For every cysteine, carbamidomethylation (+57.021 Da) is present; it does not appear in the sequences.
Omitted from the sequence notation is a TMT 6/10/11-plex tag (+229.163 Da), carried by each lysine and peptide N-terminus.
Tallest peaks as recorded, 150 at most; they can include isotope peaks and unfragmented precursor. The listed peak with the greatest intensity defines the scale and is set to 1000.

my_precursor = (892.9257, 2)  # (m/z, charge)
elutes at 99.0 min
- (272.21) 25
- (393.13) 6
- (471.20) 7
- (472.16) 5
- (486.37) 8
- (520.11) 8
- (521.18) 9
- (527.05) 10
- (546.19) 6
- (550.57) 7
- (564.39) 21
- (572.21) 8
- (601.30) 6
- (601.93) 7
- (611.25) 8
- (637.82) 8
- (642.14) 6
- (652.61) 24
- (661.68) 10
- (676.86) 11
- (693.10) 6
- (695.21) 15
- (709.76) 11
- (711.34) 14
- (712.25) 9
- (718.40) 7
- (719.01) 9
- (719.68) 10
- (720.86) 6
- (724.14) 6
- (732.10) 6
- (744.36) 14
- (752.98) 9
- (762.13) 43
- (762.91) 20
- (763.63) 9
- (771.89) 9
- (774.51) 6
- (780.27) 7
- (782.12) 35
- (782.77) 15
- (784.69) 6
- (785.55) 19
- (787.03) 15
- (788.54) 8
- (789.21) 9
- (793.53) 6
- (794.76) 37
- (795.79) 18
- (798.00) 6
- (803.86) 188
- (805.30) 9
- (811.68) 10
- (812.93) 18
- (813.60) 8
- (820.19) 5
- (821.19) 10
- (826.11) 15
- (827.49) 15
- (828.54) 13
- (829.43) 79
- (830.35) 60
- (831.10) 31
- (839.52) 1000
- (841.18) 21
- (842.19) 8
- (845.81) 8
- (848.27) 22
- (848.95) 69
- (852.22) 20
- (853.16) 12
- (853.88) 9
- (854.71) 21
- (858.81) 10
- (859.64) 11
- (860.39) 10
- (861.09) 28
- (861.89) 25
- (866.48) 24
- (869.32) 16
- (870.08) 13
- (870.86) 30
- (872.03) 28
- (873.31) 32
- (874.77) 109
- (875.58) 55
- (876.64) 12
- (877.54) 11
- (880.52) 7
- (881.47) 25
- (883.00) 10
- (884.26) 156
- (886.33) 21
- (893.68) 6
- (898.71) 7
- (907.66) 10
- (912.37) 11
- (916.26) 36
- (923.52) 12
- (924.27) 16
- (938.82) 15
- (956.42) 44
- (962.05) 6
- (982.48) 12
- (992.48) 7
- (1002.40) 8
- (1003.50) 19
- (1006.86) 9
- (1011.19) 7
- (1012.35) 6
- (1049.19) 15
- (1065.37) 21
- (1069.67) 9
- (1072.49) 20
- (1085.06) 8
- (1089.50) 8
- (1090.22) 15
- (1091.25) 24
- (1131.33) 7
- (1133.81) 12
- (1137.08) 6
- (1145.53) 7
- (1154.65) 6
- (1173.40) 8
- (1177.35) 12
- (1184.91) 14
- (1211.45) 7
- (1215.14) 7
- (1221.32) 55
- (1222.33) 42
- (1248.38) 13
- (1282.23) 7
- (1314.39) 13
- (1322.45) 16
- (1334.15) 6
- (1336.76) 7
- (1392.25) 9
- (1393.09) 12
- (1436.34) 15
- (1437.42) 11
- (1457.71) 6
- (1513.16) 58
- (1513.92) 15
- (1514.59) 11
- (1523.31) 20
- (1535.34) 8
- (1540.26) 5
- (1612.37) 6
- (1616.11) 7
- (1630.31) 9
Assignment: LEEDISSSMTNSTAA
Confidence: high
Modifications: only the fixed ones
Monoisotopic mass: 1783.8349 Da
Mass error: +1.1 ppm
Intensity explained: 8%
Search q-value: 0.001
Neutral mass: 1783.837 Da
Peptide ends: one end was not made by the enzyme
Fragment matches:
| m/z | ion |
|---|---|
| 829.43 | b5 |
| 1221.32 | b9 |
| 1222.33 | b9 iso1 |
| 916.26 | b6 |
| 782.12 | y8 |
| 852.22 | y9-NH3 |
| 1072.49 | b8-H2O |
| 853.16 | y9-NH3 iso1 |

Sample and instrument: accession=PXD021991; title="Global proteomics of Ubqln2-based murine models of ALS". The study's record names Homo sapiens and Mus musculus. Sample conditions: material: hippocampus; tmt channels: Ubqln2 knockout and wild type littermates mixed; method: TMT10-plex SPS-MS3, Orbitrap Fusion; fraction: 7. Proteins were cut into peptides with trypsin. Peptides were fragmented with CID. Fragment m/z values are accurate only to about 0.5.